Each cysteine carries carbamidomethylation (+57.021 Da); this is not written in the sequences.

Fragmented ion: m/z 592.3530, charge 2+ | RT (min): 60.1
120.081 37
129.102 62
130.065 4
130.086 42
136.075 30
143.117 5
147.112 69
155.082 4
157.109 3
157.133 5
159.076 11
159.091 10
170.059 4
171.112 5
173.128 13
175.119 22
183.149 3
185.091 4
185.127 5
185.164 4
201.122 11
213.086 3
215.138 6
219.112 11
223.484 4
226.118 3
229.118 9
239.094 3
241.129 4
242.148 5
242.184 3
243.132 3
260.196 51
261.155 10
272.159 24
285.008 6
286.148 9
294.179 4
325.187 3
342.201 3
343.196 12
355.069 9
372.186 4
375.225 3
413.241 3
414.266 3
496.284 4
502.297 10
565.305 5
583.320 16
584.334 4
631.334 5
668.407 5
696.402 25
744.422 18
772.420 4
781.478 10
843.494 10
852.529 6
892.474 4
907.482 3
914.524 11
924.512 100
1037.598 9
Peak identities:
147.112 y1
260.196 y2
375.225 y3
286.148 b2
496.284 b4
583.320 b5
696.402 b6
924.512 b8
1037.598 b9
129.102 y1-H2O
130.086 y1-NH3
242.184 y2-H2O
565.305 b5-H2O
907.482 b8-NH3
668.407 a6
173.128 int LS-CO
201.122 int LS
229.118 int IN(+0.98)
342.201 int LIN(+0.98)
Candidate: REPLSLIN(+0.98)LK [almost certain]
Mods: deamidation on N8
Molecular formula: C53H94N14O16
Calculated monoisotopic mass: 1182.6972 Da
Precursor error: -4.9 ppm
Intensity explained: 55%
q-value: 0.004
Precursor neutral mass: 1182.691 Da
Order taken from the database: R1-E2, P3-L4

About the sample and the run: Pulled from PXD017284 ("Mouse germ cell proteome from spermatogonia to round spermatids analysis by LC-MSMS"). Sample species: Mus musculus. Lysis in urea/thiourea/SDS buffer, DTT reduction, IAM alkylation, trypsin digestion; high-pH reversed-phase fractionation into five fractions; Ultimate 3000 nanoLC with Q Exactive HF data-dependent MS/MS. The sample: material: male germ cells; fraction: fraction 3. Protease for the digest: trypsin. Mass spectrometer: Q Exactive HF. Fragmentation method: HCD.